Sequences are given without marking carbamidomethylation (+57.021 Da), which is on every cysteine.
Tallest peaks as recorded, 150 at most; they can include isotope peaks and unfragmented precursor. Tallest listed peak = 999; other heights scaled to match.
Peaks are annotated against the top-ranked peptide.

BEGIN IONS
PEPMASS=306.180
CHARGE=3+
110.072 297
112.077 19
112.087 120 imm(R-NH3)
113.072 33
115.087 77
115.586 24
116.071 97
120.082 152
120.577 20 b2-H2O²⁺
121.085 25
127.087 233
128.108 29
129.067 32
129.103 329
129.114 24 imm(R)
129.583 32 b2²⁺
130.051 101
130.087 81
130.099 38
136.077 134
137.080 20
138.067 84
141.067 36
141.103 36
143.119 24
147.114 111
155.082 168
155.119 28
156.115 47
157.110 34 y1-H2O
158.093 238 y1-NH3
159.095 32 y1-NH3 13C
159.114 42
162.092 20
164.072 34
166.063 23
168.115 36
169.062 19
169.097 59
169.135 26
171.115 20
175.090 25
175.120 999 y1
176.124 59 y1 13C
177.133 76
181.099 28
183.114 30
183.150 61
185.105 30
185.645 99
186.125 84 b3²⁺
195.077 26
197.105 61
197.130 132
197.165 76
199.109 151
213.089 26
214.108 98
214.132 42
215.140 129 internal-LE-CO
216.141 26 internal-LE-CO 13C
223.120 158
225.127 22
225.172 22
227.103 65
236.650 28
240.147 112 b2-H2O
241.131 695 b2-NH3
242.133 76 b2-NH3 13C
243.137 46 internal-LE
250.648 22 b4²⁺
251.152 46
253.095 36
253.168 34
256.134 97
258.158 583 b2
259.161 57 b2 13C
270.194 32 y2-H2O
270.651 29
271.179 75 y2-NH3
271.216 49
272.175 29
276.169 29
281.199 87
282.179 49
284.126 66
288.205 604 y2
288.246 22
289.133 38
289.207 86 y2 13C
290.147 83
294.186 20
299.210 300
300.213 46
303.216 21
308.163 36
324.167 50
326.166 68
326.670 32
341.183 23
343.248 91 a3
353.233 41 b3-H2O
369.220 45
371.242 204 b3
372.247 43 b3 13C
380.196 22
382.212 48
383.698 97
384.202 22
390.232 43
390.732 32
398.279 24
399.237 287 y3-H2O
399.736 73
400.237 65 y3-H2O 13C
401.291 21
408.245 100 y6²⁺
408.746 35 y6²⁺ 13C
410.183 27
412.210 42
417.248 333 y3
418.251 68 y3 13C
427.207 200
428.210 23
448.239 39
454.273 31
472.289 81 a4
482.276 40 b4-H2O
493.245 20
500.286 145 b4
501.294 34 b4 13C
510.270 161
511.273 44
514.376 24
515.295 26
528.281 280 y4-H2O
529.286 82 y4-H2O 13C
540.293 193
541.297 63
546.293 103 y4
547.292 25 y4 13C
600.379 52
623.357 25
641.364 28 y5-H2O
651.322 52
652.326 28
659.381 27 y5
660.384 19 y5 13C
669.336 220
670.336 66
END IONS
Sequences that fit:
- TRLEEIR (99%)
Mods: none
Cleavages seen: 6 of 6
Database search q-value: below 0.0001
Order taken from the database: none

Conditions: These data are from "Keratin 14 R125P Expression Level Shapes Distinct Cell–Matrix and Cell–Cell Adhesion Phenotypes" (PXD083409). Organism of origin: Homo sapiens. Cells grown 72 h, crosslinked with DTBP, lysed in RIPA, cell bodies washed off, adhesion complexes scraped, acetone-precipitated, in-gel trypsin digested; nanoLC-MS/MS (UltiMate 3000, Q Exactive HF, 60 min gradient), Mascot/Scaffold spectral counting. Sample details: material: integrin adhesion complexes from keratinocytes; time: 72 h culture; extract: DTBP-crosslinked integrin adhesion complex isolation, in-gel trypsin digestion. The digest was prepared with trypsin. What were the spectra measured on? Q Exactive HF.